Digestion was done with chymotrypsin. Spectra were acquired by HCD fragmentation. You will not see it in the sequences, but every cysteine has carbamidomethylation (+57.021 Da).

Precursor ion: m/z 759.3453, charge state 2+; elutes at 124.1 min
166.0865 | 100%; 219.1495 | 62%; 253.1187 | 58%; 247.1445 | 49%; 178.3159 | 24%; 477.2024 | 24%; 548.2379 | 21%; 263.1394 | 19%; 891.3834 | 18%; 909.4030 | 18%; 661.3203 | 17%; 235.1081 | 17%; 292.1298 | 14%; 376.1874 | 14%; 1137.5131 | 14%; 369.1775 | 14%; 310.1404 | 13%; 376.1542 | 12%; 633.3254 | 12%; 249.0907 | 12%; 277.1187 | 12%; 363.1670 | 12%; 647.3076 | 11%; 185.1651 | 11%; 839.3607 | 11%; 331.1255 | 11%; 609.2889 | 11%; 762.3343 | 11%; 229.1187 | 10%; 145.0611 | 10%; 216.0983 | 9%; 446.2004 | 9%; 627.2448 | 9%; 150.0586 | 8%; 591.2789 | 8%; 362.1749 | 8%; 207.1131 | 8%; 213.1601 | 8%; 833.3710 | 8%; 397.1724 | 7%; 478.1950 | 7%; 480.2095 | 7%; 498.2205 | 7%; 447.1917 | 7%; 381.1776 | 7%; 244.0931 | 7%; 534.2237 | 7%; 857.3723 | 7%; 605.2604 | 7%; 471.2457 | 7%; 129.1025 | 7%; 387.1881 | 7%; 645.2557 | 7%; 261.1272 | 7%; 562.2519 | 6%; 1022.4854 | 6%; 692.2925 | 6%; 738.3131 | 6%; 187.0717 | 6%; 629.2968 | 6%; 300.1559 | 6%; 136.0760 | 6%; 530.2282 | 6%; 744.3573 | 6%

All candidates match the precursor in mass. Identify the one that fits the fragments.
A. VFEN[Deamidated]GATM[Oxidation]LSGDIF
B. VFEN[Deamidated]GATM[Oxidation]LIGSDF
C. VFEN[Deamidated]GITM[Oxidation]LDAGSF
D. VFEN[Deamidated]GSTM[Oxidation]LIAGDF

C, peptide VFEN[Deamidated]GITM[Oxidation]LDAGSF. Matched b and y ions by option: 4 for A, 4 for B, 13 for C and 4 for D.

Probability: 0.95
Explained peaks: 145.0611 is internal-GS; 166.0865 is y1; 187.0717 is internal-DA; 216.0983 is internal-AGS; 219.1495 is a2; 229.1187 is internal-LD; 235.1081 is y2-18; 244.0931 is internal-DAG; 247.1445 is b2; 249.0907 is internal-TM[Oxidation]; 253.1187 is y2; 261.1272 is internal-M[Oxidation]L; 277.1187 is internal-FE; 292.1298 is y3-18; 300.1559 is internal-LDA; 310.1404 is y3; 331.1255 is internal-DAGS; 362.1749 is internal-ITM[Oxidation]; 363.1670 is y4-18; 376.1542 is internal-M[Oxidation]LD; 376.1874 is b3; 381.1776 is y4; 387.1881 is internal-N[Deamidated]GIT; 447.1917 is internal-M[Oxidation]LDA; 477.2024 is internal-TM[Oxidation]LD; 478.1950 is y5-18; 530.2282 is b5-18; 548.2379 is b5; 591.2789 is y6-18; 609.2889 is y6; 633.3254 is a6; 661.3203 is b6; 738.3131 is y7-18; 744.3573 is b7-18; 839.3607 is y8-18; 857.3723 is y8; 909.4030 is b8; 1022.4854 is b9; 1137.5131 is b10